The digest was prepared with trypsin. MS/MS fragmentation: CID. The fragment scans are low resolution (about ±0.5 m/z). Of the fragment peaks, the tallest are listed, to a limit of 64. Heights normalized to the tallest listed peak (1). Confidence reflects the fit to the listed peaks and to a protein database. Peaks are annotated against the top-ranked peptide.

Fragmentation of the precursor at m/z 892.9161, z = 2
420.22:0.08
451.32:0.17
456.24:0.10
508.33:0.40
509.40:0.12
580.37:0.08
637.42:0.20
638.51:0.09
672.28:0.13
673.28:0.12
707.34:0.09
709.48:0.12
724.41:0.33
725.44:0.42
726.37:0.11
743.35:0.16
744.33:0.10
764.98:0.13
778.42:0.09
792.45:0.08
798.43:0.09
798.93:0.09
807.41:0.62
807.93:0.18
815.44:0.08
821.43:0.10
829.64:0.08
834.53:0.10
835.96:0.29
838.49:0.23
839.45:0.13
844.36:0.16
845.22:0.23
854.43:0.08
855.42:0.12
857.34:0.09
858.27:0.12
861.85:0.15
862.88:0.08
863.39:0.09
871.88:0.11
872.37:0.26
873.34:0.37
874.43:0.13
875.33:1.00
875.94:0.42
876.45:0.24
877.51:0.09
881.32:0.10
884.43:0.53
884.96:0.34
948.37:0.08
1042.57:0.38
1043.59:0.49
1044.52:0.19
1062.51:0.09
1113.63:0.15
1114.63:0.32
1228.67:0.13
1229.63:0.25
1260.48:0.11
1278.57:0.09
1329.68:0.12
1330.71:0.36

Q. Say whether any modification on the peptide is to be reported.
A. Yes, the peptide bears a TMTpro tag on K15.

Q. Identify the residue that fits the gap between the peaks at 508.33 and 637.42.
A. Delta = 129.09; match: glutamate (E) (residue mass 129.04).

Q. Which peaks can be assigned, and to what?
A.
451.32	y1
508.33	y2
637.42	y3
724.41	y4
838.49	y5
1042.57	y7
1113.63	y8
1228.67	y9
1329.68	y10
456.24	b5
672.28	b7
743.35	b8
821.43	y5-NH3
872.37	b9-H2O
1260.48	b13-NH3
509.40	y2 isotope
638.51	y3 isotope
744.33	b8 isotope
839.45	y5 isotope

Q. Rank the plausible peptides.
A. DGPGETDAFGNSEGK[TMTpro]
Conf.: very high, 99%

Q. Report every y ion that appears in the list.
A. y1, y2, y3, y4, y5, y7, y8, y9 and y10.